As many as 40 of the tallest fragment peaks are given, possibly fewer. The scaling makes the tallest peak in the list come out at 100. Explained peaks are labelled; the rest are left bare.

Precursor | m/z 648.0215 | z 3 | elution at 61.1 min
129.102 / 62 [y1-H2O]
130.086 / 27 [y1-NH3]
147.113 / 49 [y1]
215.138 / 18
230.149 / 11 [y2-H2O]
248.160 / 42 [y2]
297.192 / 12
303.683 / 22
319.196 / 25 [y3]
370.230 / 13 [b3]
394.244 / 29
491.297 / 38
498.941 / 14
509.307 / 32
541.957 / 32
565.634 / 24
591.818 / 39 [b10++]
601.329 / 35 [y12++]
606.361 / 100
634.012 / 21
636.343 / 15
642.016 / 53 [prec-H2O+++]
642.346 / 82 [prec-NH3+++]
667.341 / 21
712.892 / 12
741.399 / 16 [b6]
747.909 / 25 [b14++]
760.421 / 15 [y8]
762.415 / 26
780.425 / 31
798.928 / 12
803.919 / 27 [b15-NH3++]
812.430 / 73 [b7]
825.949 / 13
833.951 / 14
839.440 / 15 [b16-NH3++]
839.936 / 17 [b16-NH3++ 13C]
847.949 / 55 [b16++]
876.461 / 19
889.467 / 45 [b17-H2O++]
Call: GRRELEARVDAAVAEATK
Conf.: 90%
Modified residues: none | Molecular formula: C80H140N28O28 | Calculated mass: 1941.0392 Da | Share of listed intensity explained: 59% | Bonds covered: 8 of 17 | Precursor neutral mass: 1941.043 Da | Stretches of unproven order: G1-R3, E4-E6, R8-D10, A11-A14

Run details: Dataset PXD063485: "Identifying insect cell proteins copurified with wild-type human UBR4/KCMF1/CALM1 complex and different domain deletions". Taxon: Trichoplusia ni. Sample details: strain: High Five cells; material: purified recombinant human UBR4/KCMF1/CALM1 complex with copurified insect proteins; extract: HisTrap affinity and size-exclusion purification. Proteins were digested with trypsin. How were the spectra acquired? On Orbitrap Exploris 480, using HCD.